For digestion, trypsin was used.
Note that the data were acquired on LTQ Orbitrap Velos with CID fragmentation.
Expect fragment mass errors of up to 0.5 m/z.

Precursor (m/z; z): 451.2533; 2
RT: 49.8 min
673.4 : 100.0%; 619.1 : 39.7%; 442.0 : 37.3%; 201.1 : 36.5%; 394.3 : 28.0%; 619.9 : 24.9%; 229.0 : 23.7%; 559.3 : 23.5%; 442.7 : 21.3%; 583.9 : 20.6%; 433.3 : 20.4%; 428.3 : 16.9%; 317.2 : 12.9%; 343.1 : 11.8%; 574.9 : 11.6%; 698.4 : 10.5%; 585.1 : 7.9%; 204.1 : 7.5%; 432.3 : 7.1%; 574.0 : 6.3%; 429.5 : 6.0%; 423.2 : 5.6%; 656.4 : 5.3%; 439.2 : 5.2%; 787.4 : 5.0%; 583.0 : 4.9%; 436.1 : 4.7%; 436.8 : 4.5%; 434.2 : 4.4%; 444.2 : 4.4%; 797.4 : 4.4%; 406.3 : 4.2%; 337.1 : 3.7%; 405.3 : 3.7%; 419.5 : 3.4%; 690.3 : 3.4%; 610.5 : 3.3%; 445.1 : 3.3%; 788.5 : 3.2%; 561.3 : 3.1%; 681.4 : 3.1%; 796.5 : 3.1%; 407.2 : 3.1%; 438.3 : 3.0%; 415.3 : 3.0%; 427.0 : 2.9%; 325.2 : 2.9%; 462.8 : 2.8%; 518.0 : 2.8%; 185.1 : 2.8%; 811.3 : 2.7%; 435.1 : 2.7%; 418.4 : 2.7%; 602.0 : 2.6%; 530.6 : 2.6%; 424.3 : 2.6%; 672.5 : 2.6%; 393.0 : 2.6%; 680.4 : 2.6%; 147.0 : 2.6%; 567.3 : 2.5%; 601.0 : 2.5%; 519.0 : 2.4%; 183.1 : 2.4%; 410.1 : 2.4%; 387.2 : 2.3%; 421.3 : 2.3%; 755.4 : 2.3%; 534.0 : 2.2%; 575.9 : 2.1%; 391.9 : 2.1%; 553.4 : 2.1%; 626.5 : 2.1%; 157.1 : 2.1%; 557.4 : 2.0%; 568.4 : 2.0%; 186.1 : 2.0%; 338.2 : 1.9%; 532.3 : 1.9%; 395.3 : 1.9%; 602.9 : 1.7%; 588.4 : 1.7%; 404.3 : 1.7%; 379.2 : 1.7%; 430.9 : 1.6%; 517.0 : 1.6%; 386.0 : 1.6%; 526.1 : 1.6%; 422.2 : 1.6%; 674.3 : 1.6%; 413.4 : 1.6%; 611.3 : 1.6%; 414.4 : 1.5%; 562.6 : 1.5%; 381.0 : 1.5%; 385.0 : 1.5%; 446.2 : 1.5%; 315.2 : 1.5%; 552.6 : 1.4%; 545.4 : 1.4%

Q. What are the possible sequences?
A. DLNLEIGK - confident

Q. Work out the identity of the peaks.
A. 147.0 y1 | 201.1 a2 | 204.1 y2 | 229.0 b2 | 317.2 y3 | 325.2 b3-H2O | 343.1 b3 | 428.3 y4-H2O or a4 | 438.3 b4-H2O | 439.2 b4-NH3 | 442.0 parent-H2O²⁺ | 559.3 y5 | 567.3 b5-H2O | 673.4 y6 | 674.3 y6 iso1 | 698.4 b6 | 755.4 b7

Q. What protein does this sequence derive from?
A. Multifunctional fusion protein (gcvTPA, Q186L1), residues 416 to 423.

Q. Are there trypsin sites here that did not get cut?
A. None were missed.

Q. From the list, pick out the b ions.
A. b2, b3, b6 and b7.